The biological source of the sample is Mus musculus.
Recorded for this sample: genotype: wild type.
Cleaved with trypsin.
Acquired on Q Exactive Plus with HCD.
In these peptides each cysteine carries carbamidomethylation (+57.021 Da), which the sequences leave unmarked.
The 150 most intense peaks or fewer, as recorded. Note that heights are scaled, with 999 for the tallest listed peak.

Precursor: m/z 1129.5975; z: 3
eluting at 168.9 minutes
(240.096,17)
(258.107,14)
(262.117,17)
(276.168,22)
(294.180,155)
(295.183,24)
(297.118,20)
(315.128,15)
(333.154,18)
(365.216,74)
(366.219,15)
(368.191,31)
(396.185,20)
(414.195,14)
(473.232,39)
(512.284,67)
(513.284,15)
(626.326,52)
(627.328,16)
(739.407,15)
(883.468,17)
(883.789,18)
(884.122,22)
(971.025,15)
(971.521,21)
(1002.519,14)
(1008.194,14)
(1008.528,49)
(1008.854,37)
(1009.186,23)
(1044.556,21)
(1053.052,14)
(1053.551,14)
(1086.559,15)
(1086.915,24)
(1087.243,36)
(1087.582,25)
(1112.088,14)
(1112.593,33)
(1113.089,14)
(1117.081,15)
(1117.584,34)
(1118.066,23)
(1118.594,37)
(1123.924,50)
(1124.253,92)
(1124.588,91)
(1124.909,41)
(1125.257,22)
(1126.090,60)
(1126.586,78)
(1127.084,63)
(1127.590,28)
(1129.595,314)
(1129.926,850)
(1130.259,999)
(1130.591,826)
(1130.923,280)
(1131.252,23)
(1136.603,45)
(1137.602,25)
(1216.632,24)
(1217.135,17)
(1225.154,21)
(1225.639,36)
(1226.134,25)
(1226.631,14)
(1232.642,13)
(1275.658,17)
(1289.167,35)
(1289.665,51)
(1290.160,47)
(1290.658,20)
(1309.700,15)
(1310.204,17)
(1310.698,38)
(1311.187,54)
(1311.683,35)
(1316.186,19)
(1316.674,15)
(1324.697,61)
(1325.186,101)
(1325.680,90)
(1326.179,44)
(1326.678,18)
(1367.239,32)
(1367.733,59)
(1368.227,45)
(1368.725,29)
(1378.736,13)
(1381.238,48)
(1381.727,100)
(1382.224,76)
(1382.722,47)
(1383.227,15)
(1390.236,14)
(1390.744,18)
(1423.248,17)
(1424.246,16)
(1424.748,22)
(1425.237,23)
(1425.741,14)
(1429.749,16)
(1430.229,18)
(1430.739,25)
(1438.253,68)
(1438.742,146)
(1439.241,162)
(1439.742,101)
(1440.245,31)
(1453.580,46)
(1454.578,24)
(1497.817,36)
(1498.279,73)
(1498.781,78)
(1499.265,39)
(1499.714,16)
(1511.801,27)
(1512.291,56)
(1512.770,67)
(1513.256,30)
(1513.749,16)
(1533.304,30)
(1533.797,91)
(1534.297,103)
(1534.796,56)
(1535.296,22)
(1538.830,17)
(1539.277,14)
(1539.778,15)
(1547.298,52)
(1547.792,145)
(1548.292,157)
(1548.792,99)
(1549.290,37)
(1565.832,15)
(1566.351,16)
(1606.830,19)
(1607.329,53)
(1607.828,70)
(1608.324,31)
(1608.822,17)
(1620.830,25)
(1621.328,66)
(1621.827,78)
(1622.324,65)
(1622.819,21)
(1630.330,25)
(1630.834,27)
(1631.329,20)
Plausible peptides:
- EQGVLSFWRGNLANVIRYFPTQALNFAFK (99%)
Modified residues: none; Calculated monoisotopic mass: 3385.7724 Da; Intensity explained: 65%; Bond coverage: 12 of 28; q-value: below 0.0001; Protein's organism: Mus musculus; Measured neutral mass: 3385.771 Da; Order not fixed by the main ion series: E1-Q2, L5-R17, Y18-F19, P20-Q22
Fragment annotation:
240.096,b2-H2O+
258.107,b2+
276.168,y2-H2O+
294.180,y2+
295.183,y2+ iso1
297.118,b3-H2O+
315.128,b3+
333.154,internal NFA
365.216,y3+
366.219,y3+ iso1
396.185,b4-H2O+
414.195,b4+
512.284,y4+
513.284,y4+ iso1
626.326,y5+
627.328,y5+ iso1
739.407,y6+
971.025,b17++
971.521,b17++ iso1
1117.081,b19-H2O++
1117.584,b19-NH3++
1118.594,y10-H2O+
1123.924,prec-NH3+++
1124.253,prec-NH3+++ iso1
1124.588,prec-NH3+++ iso2
1126.090,b19++
1126.586,b19++ iso1
1127.084,b19++ iso2
1127.590,b19++ iso3
1129.595,prec+++
1129.926,prec+++ iso1
1130.259,prec+++ iso2
1130.591,prec+++ iso3
1136.603,y10+
1137.602,y10+ iso1
1216.632,b21-NH3++
1217.135,b21-NH3++ iso1
1289.167,b22++
1289.665,b22++ iso1
1290.160,b22++ iso2
1290.658,b22++ iso3
1316.186,b23-NH3++
1324.697,b23++
1378.736,y23-NH3++
1381.238,b24++
1429.749,b25-NH3++
1438.253,b25++
1438.742,b25++ iso1
1439.241,b25++ iso2
1439.742,b25++ iso3
1511.801,b26++
1512.291,b26++ iso1
1547.298,b27++
1547.792,b27++ iso1
1548.292,b27++ iso2
1548.792,b27++ iso3
1620.830,b28++
1621.328,b28++ iso1
1621.827,b28++ iso2
1622.324,b28++ iso3